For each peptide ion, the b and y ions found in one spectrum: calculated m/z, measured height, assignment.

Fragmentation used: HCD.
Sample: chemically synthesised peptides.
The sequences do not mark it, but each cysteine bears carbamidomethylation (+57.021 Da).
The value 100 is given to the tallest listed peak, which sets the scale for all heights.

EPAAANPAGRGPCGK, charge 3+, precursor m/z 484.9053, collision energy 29
<peaks>
#1 m=147.113 i=3 = y1
#2 m=204.134 i=4 = y2
#3 m=227.103 i=1 = b2
#4 m=366.185 i=2 = y7++
#5 m=401.703 i=4 = y8++
#6 m=450.229 i=100 = y9++
#7 m=507.251 i=44 = y10++
#8 m=518.239 i=2 = y5
#9 m=542.769 i=59 = y11++
#10 m=578.288 i=33 = y12++
#11 m=613.807 i=43 = y13++
#12 m=731.362 i=9 = y7
#13 m=802.399 i=6 = y8
#14 m=899.452 i=31 = y9
#15 m=1013.495 i=2 = y10
</peaks>

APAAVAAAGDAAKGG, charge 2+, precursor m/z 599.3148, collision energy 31
<peaks>
#1 m=169.097 i=48 = b2
#2 m=240.134 i=77 = b3
#3 m=261.156 i=28 = y3
#4 m=311.171 i=76 = b4
#5 m=332.193 i=9 = y4
#6 m=403.230 i=19 = y5
#7 m=410.240 i=67 = b5
#8 m=444.233 i=5 = y11++
#9 m=481.277 i=31 = b6
#10 m=518.257 i=7 = y6
#11 m=552.314 i=21 = b7
#12 m=561.799 i=3 = b14++
#13 m=563.796 i=28 = y14++
#14 m=575.278 i=31 = y7
#15 m=623.351 i=11 = b8
#16 m=646.315 i=37 = y8
#17 m=717.353 i=53 = y9
#18 m=788.390 i=100 = y10
#19 m=795.400 i=13 = b10
#20 m=866.437 i=12 = b11
#21 m=887.458 i=55 = y11
#22 m=937.474 i=9 = b12
#23 m=958.495 i=34 = y12
#24 m=1029.532 i=32 = y13
</peaks>

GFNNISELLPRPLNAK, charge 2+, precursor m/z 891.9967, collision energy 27
<peaks>
#1 m=147.113 i=7 = y1
#2 m=218.150 i=5 = y2
#3 m=332.193 i=7 = y3
#4 m=433.183 i=18 = b4
#5 m=542.330 i=7 = y5
#6 m=546.267 i=21 = b5
#7 m=619.367 i=7 = y11++
#8 m=732.930 i=6 = y13++
#9 m=789.952 i=17 = y14++
#10 m=795.484 i=84 = y7
#11 m=875.426 i=9 = b8
#12 m=908.568 i=40 = y8
#13 m=988.510 i=10 = b9
#14 m=1021.652 i=25 = y9
#15 m=1150.694 i=15 = y10
#16 m=1237.726 i=100 = y11
#17 m=1241.664 i=7 = b11
#18 m=1350.810 i=10 = y12
#19 m=1464.853 i=6 = y13
</peaks>

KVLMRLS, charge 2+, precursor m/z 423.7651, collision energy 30
<peaks>
#1 m=106.050 i=3 = y1
#2 m=228.171 i=6 = b2
#3 m=314.702 i=2 = b5++
#4 m=341.255 i=2 = b3
#5 m=371.244 i=2 = b6++
#6 m=375.235 i=3 = y3
#7 m=506.276 i=16 = y4
#8 m=619.360 i=100 = y5
#9 m=718.428 i=60 = y6
</peaks>

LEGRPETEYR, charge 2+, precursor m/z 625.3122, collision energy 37
<peaks>
#1 m=175.119 i=52 = y1
#2 m=243.134 i=22 = b2
#3 m=300.155 i=3 = b3
#4 m=338.182 i=100 = y2
#5 m=397.688 i=11 = y6++
#6 m=456.257 i=27 = b4
#7 m=467.225 i=7 = y3
#8 m=475.738 i=3 = y7++
#9 m=504.249 i=74 = y8++
#10 m=568.273 i=16 = y4
#11 m=682.352 i=10 = b6
#12 m=697.315 i=7 = y5
#13 m=783.400 i=7 = b7
#14 m=794.368 i=84 = y6
#15 m=912.442 i=50 = b8
#16 m=1075.505 i=9 = b9
</peaks>